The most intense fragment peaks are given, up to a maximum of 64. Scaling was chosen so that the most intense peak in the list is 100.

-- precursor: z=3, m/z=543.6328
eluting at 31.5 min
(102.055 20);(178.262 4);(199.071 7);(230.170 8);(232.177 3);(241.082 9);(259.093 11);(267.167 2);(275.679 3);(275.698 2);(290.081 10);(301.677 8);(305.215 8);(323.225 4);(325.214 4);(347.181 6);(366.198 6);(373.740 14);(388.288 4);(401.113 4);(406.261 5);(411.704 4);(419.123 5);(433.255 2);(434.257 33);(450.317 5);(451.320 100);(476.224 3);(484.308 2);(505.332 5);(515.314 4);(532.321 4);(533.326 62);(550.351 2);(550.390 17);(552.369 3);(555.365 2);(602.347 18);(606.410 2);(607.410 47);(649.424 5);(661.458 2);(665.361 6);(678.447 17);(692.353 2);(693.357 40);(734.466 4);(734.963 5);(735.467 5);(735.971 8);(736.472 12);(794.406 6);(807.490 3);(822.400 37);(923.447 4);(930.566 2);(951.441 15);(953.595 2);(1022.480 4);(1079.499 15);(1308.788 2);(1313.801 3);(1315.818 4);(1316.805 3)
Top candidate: (+304.21)-EVC(+57.02)EEAGVK(+304.21)
Posterior probability: 99%
Not ruled out: none
PTMs: a TMTpro tag on the N-terminus, carbamidomethylation on C3 and a TMTpro tag on K9
Elemental formula: C57[13C]14H119N13[15N]4O23S
Precursor error: +1.8 ppm
Order taken from the database: none
Peak assignments:
- 451.320: y1
- 550.390: y2
- 275.698: y2++
- 607.410: y3
- 678.447: y4
- 807.490: y5
- 434.257: b1
- 533.326: b2
- 693.357: b3
- 822.400: b4
- 951.441: b5
- 1022.480: b6
- 1079.499: b7
- 515.314: b2-H2O
- 406.261: a1
- 505.332: a2
- 665.361: a3
- 794.406: a4
- 923.447: a5
- 241.082: EE-H2O internal
- 259.093: EE internal
- 290.081: C(+57.02)E internal
- 401.113: C(+57.02)EE-H2O internal
- 419.123: C(+57.02)EE internal
- 102.055: E immonium
- 305.215: tag ion

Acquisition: Biological source: Mus musculus. Protein digestion was performed with trypsin. The spectra come from Orbitrap Fusion Lumos, and fragmentation was by HCD.